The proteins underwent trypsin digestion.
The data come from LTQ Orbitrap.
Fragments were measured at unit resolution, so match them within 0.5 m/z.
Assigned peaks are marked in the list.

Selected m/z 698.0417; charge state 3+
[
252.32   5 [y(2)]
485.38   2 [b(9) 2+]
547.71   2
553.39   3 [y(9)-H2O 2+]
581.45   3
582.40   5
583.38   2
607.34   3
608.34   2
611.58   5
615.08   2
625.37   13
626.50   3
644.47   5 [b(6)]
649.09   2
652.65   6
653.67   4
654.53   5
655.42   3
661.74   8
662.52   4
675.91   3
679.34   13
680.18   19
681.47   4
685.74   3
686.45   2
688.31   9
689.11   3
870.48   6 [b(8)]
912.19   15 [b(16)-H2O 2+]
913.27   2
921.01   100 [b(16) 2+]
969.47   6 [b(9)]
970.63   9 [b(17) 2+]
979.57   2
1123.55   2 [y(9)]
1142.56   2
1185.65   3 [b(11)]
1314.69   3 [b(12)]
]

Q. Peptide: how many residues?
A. The peptide has 18 residues.

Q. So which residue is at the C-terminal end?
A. K, that is, lysine.

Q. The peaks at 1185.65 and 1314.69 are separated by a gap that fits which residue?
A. Difference 129.04, in line with glutamate (E) (residue mass 129.04).

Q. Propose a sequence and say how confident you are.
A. SPSR[Label:13C(6)]PLPEVTDEYK[Label:13C(6)]NDVK[Label:13C(6)]
Reliability: 99%
Alternatives: none